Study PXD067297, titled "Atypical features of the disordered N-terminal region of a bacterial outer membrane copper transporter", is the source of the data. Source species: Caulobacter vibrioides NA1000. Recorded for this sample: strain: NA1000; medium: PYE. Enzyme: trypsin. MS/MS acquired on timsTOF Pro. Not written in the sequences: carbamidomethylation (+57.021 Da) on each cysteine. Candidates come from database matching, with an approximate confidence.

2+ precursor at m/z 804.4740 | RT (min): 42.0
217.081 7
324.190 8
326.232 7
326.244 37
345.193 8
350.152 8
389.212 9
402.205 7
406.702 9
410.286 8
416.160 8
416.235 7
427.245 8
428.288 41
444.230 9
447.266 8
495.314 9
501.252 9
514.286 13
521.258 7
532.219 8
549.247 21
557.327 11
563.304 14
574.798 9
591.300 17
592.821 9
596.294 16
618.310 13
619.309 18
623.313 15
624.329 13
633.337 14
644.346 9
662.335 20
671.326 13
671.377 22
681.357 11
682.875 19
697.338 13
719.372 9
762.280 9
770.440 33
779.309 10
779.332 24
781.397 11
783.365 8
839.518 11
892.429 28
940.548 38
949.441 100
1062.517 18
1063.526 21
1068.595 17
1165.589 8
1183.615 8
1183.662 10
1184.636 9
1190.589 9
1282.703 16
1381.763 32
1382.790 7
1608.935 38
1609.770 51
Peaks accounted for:
428.288: y_4
940.548: y_9
326.244: b_3
770.440: y_7
1381.763: y_13
671.377: y_6
682.875: y_13-NH3^2
1068.595: y_10
1282.703: y_12
633.337: y_12-NH3^2
557.327: y_5
1183.615: y_11
Best hit: LIVVDQGLVNEPALK [99%]
Elemental formula: C73H126N18O22; Theoretical neutral mass: 1606.9294 Da; Intensity explained: 28%; Backbone bonds with an ion: 9 of 14; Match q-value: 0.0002; Observed mass: 1606.933 Da; Order not fixed by the main ion series: G7-L8, P12-K15